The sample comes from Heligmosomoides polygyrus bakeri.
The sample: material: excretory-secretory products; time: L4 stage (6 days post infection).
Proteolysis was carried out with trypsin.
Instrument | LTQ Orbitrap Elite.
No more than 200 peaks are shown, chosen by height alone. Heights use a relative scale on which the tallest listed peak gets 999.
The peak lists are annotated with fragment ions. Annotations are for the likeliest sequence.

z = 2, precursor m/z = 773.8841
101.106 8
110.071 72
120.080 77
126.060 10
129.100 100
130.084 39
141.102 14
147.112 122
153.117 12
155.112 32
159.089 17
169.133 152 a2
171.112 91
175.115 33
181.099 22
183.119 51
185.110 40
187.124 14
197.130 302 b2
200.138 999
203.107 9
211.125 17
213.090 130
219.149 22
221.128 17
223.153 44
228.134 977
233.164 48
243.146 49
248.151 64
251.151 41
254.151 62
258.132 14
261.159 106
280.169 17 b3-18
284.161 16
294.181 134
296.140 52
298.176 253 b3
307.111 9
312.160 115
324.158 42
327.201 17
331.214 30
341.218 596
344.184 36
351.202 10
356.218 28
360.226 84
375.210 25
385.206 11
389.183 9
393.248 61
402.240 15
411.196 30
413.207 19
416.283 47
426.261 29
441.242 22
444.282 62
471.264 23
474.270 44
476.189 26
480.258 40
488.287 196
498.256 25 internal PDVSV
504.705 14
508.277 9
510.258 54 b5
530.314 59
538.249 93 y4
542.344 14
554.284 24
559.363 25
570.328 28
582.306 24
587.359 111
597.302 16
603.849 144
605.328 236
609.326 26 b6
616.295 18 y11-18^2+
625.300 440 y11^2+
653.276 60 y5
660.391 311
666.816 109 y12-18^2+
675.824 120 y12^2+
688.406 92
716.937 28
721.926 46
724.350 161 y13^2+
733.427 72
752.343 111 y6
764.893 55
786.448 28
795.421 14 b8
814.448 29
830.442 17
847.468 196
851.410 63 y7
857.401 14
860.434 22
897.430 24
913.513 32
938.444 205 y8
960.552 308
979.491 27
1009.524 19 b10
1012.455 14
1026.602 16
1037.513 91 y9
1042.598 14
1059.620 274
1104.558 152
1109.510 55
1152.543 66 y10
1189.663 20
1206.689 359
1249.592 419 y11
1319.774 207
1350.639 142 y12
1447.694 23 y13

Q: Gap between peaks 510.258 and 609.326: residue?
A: The peaks are 99.068 apart, matching valine (V) with residue mass 99.068.

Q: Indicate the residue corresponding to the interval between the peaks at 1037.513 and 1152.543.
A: Spacing 115.030 -> aspartate (D), residue mass 115.027.

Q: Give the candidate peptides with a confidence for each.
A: VPTPDVSVVDLTC[Methylthio]R
Match confidence: confident
Alternatives: nothing close

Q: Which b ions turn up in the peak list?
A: b2, b3, b5, b6, b8 and b10.

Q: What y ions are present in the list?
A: y4, y5, y6, y7, y8, y9, y10, y11, y12 and y13.